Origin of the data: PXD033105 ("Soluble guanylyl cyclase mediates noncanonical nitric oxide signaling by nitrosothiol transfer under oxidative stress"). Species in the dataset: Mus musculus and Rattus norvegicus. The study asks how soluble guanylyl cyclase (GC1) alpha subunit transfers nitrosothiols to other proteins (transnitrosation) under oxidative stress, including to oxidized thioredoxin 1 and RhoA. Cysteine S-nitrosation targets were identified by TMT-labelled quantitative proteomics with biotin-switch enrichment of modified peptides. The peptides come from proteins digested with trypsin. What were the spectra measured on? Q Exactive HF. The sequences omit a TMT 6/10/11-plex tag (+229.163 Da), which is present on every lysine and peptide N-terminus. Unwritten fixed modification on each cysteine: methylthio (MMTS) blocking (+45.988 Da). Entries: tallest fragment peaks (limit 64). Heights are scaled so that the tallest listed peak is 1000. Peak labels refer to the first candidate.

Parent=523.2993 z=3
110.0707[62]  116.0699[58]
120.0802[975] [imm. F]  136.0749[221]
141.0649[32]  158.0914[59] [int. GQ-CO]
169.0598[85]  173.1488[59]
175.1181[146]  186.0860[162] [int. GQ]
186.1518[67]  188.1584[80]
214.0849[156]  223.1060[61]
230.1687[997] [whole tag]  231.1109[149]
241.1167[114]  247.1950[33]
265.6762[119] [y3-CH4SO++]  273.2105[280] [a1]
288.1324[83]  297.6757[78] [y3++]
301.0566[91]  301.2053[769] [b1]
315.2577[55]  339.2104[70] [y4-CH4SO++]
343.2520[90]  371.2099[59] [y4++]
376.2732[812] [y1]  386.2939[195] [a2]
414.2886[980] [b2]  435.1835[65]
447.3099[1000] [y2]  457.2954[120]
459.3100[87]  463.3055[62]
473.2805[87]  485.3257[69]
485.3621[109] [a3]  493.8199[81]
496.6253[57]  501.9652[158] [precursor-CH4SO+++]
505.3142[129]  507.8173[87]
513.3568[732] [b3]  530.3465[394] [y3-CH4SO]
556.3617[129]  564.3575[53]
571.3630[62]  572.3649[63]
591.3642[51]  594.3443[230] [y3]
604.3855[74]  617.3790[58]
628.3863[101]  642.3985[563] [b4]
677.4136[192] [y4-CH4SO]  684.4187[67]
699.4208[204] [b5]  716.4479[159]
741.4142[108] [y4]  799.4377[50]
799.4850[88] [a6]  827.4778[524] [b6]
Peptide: ALVEGQFM[Oxidation]AK
Estimated probability: 0.99
Molecular formula: C65[13C]8H120N14[15N]2O19S; Precursor mass error: -5.4 ppm; Share of listed intensity explained: 75%; Protein: Xylulose kinase (Xylb, Q3MIF4); Species: Rattus norvegicus; Observed mass: 1566.876 Da
Apparently also in the isolation window: ALAAAGYDVEK (3+, m/z 522.63): b3 485.33, y2 505.31, b4 556.36, y3 604.39, b6 684.42